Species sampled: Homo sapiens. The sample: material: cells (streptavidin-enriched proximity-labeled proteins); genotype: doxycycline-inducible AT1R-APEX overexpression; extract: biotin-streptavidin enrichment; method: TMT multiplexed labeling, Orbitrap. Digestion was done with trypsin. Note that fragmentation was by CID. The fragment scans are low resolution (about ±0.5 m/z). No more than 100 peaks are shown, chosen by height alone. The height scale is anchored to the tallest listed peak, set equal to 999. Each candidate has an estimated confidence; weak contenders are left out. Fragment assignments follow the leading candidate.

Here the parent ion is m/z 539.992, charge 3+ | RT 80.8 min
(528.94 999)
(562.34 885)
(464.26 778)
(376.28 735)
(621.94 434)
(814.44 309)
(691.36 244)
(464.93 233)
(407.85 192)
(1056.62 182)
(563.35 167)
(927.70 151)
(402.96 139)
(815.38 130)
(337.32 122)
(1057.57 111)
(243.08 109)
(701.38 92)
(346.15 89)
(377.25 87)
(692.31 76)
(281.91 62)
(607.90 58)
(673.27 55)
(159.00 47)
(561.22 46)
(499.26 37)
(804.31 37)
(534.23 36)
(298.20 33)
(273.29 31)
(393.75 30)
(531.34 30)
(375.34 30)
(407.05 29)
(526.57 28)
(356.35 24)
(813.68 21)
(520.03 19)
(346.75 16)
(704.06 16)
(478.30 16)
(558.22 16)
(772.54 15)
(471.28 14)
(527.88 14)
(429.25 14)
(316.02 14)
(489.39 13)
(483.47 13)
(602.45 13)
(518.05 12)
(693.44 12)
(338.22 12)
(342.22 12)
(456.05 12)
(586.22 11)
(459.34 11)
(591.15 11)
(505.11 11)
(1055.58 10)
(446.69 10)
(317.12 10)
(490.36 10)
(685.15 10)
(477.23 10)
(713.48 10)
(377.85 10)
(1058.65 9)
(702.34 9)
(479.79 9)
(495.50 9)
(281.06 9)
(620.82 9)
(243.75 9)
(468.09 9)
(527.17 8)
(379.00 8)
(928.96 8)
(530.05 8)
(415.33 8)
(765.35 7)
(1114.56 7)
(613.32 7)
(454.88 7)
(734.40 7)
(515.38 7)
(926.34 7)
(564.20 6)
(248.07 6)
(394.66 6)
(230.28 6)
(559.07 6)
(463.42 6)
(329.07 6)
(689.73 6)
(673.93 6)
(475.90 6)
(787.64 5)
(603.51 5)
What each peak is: y1 +K(+229.16) (376.28) | y2 +W (562.34) | y2(2+) (281.91) | y3 +E (691.36) | y3(2+) (346.15) | y4(2+) +L (402.96) | b3 +(+229.16)-GVI (499.26) | b5 +SD (701.38) | b6 +I (814.44) | b6(2+) (407.85) | b7 +L (927.70) | b7(2+) (464.26) | b8 +E (1056.62) | b8(2+) (528.94) | b9(2+) +W (621.94) | y8-H2O(2+) (607.90) | prec-H2O(3+) (534.23) | immonium W (159.00) | y1 M+1 (377.25) | y2 M+1 (563.35) | y3 M+1 (692.31) | b5 M+1 (702.34) | b6 M+1 (815.38) | b8 M+1 (1057.57)
Suggested sequence: (+229.16)-GVISDILEWK(+229.16) [0.99]
Mods: a TMT 6/10/11-plex tag on the N-terminus and a TMT 6/10/11-plex tag on K10 | Calculated monoisotopic mass: 1616.9543 Da | Bonds covered: 6 of 9 | Protein match: Acetyl-CoA carboxylase 2 (ACACB, O00763) | Location: 2311-2320 | Species: Homo sapiens | Order not fixed by the main ion series: G1-I3, S4-D5